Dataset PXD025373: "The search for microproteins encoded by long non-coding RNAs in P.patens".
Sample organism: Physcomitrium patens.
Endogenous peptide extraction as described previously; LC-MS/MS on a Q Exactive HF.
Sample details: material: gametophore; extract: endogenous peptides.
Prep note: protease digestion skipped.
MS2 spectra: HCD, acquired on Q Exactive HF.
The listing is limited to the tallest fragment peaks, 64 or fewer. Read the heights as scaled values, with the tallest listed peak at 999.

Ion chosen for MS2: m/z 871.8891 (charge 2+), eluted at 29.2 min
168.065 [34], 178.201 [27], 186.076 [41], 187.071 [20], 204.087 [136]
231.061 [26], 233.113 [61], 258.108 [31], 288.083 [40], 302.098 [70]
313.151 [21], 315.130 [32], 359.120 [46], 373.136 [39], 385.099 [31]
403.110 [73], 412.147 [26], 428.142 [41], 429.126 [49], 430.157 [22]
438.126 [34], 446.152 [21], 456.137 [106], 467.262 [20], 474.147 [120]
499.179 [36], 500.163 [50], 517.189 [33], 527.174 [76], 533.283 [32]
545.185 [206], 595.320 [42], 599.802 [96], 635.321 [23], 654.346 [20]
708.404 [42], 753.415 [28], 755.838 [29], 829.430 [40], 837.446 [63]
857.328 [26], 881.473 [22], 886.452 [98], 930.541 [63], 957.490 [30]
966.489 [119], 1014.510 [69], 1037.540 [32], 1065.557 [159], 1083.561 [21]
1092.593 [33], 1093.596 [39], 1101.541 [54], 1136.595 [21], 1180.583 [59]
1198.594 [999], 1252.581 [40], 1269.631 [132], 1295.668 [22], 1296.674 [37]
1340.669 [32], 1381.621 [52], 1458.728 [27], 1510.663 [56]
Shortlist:
1. GDDDAAPSGAGPKIEEVD | 0.99
Precursor mass error: -0.3 ppm | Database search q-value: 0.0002 | Observed mass: 1741.764 Da | Order not fixed by the main ion series: G1-D3, P12-I14, V17-D18
Interpreted peaks:
233.11	y2
829.43	y7
886.45	y8
957.49	y9
1014.51	y10
1101.54	y11
1198.59	y12
599.80	y12^2
1269.63	y13
635.32	y13^2
1340.67	y14
288.08	b3
403.11	b4
474.15	b5
545.19	b6
857.33	b10
1252.58	b14
1381.62	b15
1510.66	b16
755.84	b16^2
1180.58	y12-H2O
385.10	b4-H2O
456.14	b5-H2O
527.17	b6-H2O
446.15	a5
517.19	a6
187.07	DA internal
231.06	DD internal
258.11	DAA internal
302.10	DDA internal
313.15	APSG internal
373.14	DDAA internal